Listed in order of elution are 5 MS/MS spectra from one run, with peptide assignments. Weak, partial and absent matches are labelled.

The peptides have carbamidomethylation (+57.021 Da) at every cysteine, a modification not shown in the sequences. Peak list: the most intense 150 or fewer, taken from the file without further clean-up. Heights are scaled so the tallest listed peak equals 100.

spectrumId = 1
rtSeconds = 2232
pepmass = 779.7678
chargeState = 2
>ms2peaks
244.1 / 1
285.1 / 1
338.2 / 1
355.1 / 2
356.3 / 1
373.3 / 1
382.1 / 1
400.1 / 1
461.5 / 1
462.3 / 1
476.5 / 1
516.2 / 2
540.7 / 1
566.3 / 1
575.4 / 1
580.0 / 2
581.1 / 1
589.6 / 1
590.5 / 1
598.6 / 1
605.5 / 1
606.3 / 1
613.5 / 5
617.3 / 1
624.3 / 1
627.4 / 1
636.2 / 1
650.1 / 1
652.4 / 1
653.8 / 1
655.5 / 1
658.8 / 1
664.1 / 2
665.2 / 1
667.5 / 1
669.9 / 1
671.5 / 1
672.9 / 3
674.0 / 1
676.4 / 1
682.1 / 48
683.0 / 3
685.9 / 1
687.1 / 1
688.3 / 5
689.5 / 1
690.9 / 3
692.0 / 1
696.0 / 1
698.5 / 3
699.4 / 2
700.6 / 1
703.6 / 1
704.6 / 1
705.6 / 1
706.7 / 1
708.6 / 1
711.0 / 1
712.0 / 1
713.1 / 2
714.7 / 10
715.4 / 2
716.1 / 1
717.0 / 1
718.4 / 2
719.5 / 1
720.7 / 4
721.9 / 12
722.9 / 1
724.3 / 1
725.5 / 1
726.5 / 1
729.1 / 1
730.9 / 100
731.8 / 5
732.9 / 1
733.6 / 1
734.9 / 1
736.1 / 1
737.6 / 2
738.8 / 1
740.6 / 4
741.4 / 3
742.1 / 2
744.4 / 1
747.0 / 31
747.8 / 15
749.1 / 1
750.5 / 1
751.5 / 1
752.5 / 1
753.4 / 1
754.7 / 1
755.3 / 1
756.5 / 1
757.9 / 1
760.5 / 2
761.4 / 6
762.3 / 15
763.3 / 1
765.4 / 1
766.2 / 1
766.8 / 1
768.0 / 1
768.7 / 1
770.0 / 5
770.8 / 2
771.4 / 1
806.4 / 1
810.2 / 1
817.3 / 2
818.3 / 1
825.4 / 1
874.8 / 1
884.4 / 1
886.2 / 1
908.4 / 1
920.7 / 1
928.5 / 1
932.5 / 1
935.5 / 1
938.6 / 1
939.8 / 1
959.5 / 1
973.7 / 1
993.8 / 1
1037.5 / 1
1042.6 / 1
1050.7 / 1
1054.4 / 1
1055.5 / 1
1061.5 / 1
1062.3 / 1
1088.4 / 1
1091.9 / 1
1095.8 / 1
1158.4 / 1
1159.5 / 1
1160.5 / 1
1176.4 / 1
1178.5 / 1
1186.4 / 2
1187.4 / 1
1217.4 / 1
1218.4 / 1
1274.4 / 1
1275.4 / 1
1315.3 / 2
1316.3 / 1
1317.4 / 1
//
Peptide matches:
1) M[Oxidation]HDS[Phospho]HLSS[Phospho]DEPK, 0.65
2) M[Oxidation]HDS[Phospho]HLS[Phospho]SDEPK, 0.30
3) M[Oxidation]HDSHLS[Phospho]S[Phospho]DEPK, 0.05
The fragments leave the site open.
Peak labels under the best match: 1186.4 is b9 | 1315.3 is b10 | 355.1 is y3-H2O | 730.9 is parent-H3PO4++ | 356.3 is y3-H2O M+1 | 1187.4 is b9 M+1 | 1316.3 is b10 M+1

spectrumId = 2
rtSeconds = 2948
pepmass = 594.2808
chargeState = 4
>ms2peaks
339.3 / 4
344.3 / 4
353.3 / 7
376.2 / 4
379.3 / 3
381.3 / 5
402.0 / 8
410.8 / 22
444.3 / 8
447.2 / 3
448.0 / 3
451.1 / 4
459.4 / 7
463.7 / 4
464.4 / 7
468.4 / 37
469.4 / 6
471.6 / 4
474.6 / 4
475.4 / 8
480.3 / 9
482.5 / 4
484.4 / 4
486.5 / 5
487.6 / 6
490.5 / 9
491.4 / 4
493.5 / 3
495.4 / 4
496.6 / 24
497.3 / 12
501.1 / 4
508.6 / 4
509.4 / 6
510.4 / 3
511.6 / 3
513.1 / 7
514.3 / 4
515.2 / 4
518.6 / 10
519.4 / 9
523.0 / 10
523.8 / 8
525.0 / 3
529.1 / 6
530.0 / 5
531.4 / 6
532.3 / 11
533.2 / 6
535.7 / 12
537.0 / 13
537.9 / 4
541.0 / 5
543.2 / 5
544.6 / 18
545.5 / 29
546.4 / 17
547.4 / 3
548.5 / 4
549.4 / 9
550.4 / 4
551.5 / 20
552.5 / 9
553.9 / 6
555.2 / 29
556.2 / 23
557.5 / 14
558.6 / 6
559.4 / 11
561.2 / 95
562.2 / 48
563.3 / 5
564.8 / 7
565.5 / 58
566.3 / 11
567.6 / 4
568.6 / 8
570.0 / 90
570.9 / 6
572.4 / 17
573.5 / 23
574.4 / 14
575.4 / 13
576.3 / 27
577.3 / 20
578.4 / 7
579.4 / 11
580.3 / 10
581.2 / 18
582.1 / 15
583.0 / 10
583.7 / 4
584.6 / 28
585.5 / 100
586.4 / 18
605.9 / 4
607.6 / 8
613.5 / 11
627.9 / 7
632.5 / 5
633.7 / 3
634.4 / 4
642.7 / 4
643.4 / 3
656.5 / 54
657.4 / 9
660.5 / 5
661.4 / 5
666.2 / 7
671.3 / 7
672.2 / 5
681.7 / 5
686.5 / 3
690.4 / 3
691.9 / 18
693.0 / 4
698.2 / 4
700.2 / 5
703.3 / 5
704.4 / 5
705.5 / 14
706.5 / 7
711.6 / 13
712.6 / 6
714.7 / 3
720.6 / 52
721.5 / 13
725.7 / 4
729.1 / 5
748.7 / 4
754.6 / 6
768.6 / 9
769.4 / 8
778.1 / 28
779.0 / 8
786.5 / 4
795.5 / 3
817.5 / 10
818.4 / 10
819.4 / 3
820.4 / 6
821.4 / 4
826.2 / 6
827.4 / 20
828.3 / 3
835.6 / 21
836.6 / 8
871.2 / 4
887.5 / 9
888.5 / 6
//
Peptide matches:
1) LQHTGPADDGATRS[Phospho]PSIDSIQK, 0.75
2) LQHTGPADDGATRSPSIDS[Phospho]IQK, 0.10
3) LQHTGPADDGATRSPS[Phospho]IDSIQK, 0.10
The fragments leave the site open.
Peak labels under the best match: 475.4 is y4 | 887.5 is y8 | 656.5 is y11++ | 691.9 is y12++ | 720.6 is y13++ | 778.1 is y14++ | 835.6 is y15++ | 379.3 is b3 | 480.3 is b4 | 634.4 is b6 | 705.5 is b7 | 820.4 is b8 | 468.4 is b9++ | 532.3 is b11++ | 570.0 is parent-H3PO4++++ | 706.5 is b7 M+1 | 821.4 is b8 M+1 | 888.5 is y8 M+1

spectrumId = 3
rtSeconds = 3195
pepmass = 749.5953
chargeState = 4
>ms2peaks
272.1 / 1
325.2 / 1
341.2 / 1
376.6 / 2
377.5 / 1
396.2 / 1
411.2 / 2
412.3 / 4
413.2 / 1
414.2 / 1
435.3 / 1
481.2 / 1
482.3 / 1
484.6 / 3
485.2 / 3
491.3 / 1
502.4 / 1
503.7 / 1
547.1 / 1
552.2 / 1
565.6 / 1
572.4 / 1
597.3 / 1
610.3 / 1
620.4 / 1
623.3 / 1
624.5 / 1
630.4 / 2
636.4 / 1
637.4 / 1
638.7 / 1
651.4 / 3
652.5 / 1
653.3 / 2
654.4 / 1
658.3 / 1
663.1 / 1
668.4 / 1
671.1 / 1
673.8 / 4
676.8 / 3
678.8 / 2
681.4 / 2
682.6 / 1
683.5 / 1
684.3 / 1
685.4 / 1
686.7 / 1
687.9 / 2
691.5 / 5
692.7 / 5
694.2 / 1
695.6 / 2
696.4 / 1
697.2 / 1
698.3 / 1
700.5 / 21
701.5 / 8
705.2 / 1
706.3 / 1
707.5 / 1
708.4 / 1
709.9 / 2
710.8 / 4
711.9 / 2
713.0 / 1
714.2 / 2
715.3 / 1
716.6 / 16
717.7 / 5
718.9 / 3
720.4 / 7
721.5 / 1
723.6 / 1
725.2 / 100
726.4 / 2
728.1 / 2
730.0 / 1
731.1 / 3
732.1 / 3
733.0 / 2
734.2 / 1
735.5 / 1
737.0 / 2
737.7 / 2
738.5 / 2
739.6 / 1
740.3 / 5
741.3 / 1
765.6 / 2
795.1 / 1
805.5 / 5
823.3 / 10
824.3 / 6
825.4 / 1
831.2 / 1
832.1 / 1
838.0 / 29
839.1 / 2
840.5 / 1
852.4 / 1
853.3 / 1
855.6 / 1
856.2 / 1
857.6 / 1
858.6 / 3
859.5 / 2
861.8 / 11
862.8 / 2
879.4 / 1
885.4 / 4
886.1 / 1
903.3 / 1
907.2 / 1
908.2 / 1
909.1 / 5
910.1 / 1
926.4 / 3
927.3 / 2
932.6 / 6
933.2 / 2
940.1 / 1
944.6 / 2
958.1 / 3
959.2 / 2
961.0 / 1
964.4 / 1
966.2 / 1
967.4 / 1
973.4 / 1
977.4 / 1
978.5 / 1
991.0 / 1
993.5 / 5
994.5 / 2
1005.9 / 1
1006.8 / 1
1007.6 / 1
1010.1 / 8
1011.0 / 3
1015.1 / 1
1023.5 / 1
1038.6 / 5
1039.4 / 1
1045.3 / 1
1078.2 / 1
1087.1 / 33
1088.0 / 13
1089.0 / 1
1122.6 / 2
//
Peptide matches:
1) AEAAAAPAVAPGPAQPGHVS[Phospho]PTPATTS[Phospho]PGEK, 0.65
2) AEAAAAPAVAPGPAQPGHVSPT[Phospho]PATTS[Phospho]PGEK, 0.10
3) AEAAAAPAVAPGPAQPGHVS[Phospho]PTPATT[Phospho]SPGEK, 0.05
The fragments leave the site open.
Peak labels under the best match: 716.6 is y13++ | 861.8 is y16++ | 1010.1 is y19++ | 1087.1 is y21++ | 838.0 is y25+++ | 485.2 is b6 | 823.3 is b10 | 725.2 is parent-H3PO4++++ | 824.3 is b10 M+1

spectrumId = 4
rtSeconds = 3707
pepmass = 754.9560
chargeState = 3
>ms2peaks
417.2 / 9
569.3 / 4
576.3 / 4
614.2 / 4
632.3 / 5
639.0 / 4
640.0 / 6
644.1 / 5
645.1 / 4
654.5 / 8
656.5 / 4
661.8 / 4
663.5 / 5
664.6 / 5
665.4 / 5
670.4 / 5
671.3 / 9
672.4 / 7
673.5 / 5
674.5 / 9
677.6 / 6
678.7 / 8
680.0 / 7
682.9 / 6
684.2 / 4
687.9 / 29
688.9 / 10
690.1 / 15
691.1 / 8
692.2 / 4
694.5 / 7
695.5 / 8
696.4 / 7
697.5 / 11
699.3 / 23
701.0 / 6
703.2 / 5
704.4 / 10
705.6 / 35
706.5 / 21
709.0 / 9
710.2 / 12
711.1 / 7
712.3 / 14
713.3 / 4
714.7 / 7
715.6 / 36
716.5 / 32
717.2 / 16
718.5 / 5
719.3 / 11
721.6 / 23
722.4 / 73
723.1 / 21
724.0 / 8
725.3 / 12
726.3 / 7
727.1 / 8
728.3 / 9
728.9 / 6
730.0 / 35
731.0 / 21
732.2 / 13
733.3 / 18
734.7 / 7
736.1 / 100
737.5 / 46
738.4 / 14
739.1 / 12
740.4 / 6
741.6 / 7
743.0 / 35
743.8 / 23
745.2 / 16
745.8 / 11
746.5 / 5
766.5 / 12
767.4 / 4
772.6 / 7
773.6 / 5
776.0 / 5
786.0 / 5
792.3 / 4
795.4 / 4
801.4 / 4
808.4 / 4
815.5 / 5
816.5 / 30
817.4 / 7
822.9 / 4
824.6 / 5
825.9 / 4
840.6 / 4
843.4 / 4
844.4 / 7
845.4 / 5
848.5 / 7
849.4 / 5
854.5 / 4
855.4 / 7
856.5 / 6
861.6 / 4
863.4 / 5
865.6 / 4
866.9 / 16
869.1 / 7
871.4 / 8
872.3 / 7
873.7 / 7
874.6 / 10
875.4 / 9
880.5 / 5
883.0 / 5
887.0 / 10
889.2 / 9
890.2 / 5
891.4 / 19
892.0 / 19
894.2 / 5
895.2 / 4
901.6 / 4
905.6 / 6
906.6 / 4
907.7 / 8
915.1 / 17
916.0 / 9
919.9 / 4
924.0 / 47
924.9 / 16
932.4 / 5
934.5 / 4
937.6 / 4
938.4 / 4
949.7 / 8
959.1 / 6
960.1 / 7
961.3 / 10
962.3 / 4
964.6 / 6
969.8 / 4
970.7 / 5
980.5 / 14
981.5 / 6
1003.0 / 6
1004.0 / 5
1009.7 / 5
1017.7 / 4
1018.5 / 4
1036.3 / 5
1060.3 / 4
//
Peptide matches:
1) GDMISQSGLS[Phospho]NSTESLDS[Phospho]M[Oxidation]K, 0.25
2) GDMISQSGLSNSTES[Phospho]LDS[Phospho]M[Oxidation]K, 0.20
3) GDMISQSGLSNS[Phospho]TESLDS[Phospho]M[Oxidation]K, 0.15
4) GDMISQSGLSNST[Phospho]ESLDS[Phospho]M[Oxidation]K, 0.05
The fragments leave the site open.
Peak labels under the best match: 687.9 is y11++ | 816.5 is y14++ | 924.0 is y16++ | 980.5 is y17++ | 417.2 is b4 | 632.3 is b6 | 719.3 is b7 | 722.4 is parent-H3PO4+++

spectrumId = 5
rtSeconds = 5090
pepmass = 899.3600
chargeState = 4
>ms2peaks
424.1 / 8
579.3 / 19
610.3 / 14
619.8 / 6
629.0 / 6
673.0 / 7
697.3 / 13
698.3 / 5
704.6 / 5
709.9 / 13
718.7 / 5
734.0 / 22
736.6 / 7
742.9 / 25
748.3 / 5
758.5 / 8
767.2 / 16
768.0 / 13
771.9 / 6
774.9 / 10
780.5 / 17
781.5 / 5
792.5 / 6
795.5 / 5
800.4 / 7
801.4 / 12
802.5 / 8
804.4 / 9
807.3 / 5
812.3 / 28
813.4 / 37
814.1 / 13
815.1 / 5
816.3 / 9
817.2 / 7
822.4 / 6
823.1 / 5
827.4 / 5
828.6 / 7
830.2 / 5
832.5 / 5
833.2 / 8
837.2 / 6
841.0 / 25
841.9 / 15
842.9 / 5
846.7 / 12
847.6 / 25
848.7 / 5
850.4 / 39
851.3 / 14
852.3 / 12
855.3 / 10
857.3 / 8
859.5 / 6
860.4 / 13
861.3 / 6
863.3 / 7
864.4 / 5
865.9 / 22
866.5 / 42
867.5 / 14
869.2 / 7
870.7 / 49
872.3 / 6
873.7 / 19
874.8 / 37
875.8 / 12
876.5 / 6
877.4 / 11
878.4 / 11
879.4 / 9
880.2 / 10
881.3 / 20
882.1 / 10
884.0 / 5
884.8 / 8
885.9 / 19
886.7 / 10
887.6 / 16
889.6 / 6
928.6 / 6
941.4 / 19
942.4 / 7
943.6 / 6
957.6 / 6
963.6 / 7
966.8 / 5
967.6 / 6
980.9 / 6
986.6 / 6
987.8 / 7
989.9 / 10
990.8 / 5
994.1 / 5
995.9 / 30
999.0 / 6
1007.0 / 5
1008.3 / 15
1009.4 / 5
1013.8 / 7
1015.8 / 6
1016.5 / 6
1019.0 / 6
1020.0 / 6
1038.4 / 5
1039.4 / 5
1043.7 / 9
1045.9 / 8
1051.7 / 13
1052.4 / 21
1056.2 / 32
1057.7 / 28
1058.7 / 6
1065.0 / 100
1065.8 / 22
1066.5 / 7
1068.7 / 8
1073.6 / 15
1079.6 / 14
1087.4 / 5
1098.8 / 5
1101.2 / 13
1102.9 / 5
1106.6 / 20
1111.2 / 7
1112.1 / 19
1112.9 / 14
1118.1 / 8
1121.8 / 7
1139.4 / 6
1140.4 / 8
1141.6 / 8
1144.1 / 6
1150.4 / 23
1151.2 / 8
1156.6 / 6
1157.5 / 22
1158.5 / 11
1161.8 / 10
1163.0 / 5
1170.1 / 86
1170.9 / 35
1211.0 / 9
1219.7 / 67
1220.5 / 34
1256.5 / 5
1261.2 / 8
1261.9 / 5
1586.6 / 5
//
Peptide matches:
1) HS[Phospho]AESSTSEDNS[Phospho]PEHPYLPLVTDEDSWYNK, 0.25
2) HSAES[Phospho]STSEDNS[Phospho]PEHPYLPLVTDEDSWYNK, 0.25
3) HSAESS[Phospho]TSEDNS[Phospho]PEHPYLPLVTDEDSWYNK, 0.20
4) HSAESSTS[Phospho]EDNS[Phospho]PEHPYLPLVTDEDSWYNK, 0.10
The fragments leave the site open.
Peak labels under the best match: 424.1 is y3 | 610.3 is y4 | 697.3 is y5 | 812.3 is y6 | 941.4 is y7 | 1056.2 is y8 | 1157.5 is y9 | 579.3 is y9++ | 1256.5 is y10 | 734.0 is y12++ | 1111.2 is b10 | 1008.3 is b17++ | 1065.0 is b18++ | 1170.1 is b20++ | 1219.7 is b21++ | 813.4 is b21+++ | 1139.4 is y9-H2O | 1015.8 is b18-H3PO4++ | 874.8 is parent-H3PO4++++ | 698.3 is y5 M+1 | 942.4 is y7 M+1 | 1158.5 is y9 M+1

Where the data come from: This one is from Mus musculus. Global hippocampal phosphoproteome profiling of the 5XFAD familial Alzheimer's disease mouse model versus wild-type mice across three ages (three, six and nine months) with equal numbers of males and females. These runs belong to the nine-month time point. Experimental condition: material: hippocampus; time: 9 months of age; extract: TiO2-enriched phosphopeptides. The protease used was trypsin. Note that the data were acquired on LTQ Orbitrap Elite with CID fragmentation. The fragment scans are low resolution (about ±0.5 m/z).